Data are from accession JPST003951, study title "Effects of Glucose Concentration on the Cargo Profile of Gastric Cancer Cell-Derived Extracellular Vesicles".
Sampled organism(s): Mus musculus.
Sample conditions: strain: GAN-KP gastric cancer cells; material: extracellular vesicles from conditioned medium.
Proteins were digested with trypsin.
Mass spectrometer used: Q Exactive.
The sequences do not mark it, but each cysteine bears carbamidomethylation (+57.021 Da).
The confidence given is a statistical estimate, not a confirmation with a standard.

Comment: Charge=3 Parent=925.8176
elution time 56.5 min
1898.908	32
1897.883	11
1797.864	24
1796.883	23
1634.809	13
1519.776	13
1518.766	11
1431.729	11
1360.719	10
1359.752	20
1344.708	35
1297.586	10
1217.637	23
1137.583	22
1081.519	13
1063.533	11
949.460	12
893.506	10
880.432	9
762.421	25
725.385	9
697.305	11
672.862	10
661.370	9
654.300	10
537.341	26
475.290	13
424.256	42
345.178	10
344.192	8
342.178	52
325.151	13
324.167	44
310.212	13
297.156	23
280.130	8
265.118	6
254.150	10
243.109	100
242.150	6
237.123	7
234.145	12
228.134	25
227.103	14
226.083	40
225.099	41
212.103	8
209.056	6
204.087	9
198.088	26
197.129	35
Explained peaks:
VP internal 197.129
b2-H2O 225.099
b2-NH3 226.083
PE internal 227.103
IN internal 228.134
y2 234.145
TY-CO internal 237.123
LQ internal 242.150
b2 243.109
TY internal 265.118
PVI internal 310.212
b3-H2O 324.167
b3-NH3 325.151
b3 342.178
y3-H2O 344.192
y3-NH3 345.178
PVIN internal 424.256
y4 475.290
PVINI internal 537.341
y5 661.370
y11++ 672.862
y6 762.421
y16++ 949.460
y21++ 1217.637
y11 1344.708
b13 1431.729
y13 1518.766
y13 isotope 1519.776
y15 1796.883
y16 1897.883
Interpretation: QNVPVINITYDSSPEEVKTWLQSK
Est. probability: 0.90
Molecular formula: C124H195N31O41; Monoisotopic mass: 2774.4127 Da; Precursor error: +6.6 ppm; Cleavages seen: 10 of 23; Precursor neutral mass: 2774.431 Da; Order taken from the database: Q1-N2, P4-I8, Y10-D11, P14-K18, L21-Q22, S23-K24